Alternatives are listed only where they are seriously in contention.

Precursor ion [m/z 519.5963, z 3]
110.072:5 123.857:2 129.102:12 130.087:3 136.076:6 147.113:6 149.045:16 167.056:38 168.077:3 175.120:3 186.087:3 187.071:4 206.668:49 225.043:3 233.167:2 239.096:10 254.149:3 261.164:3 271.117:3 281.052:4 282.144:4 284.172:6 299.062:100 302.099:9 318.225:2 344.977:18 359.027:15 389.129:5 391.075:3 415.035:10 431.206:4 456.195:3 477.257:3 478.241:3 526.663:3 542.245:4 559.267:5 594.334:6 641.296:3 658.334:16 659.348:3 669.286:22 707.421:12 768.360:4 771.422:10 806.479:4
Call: QGLSGEDVLVQM[+15.9949]HK (almost certain, 99%)
Modifications: oxidation on M12; Formula: C65H109N19O23S; Monoisotopic mass: 1555.7664 Da; Error: +0.4 ppm; Matched intensity: 30%; Taxon: Pyrococcus furiosus; Observed mass: 1555.767 Da; Order not fixed by the main ion series: Q1-G2, L3-V8
Peak identities:
110.072 imm H
129.102 y1-H2O
130.087 y1-NH3
147.113 y1
168.077 b2-H2O
186.087 b2
282.144 b3-NH3
284.172 y2
302.099 int. GED
389.129 int. SGED
431.206 y3
542.245 y4-NH3
559.267 y4
594.334 y5-CH4SO
658.334 y5
669.286 b7-H2O
707.421 y6-CH4SO
768.360 b8-H2O
771.422 y6

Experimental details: Source organism: Pyrococcus furiosus. Conditions of this sample: strain: HisOnly; material: His-tag affinity eluate from cell lysate; genotype: plasmid expressing 6xHis-tag only; treatment: pulldown bait: His-tag only (control); time: 12 hours growth; medium: half-strength SME with yeast extract, peptone, pyruvate; setting: 95 °C, anaerobic. The proteins underwent trypsin digestion. These spectra were measured on Q Exactive HF.